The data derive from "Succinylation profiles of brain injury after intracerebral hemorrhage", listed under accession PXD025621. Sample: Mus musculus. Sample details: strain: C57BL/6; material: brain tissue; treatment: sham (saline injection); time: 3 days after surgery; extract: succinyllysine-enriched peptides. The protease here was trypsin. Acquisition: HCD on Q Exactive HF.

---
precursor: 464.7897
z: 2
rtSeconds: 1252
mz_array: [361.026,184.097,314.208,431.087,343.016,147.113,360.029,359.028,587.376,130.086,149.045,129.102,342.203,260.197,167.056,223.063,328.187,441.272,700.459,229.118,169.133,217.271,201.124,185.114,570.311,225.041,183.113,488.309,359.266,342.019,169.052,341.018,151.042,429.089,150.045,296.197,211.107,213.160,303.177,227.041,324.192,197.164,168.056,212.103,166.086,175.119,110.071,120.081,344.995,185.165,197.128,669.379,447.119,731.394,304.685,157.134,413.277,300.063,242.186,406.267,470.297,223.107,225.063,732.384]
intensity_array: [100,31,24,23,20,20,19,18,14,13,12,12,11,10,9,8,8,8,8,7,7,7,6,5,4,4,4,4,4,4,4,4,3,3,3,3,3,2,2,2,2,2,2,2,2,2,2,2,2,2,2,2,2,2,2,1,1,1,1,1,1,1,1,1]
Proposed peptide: K(+100.02)VLEVIK
Certainty: 99%
Calculated monoisotopic mass: 927.5641 Da; Explained intensity: 20%; Cleavages seen: 6 of 6; Protein: Dynein, axonemal, heavy chain 10 (Dnah10, D3YYQ8); Position in protein: 367-373; Order taken from the database: none
Annotation:
147.11: y1
260.20: y2
359.27: y3
488.31: y4
700.46: y6
328.19: b2
441.27: b3
570.31: b4
669.38: b5
129.10: y1-H2O
130.09: y1-NH3
242.19: y2-H2O
470.30: y4-H2O
201.12: a1
413.28: a3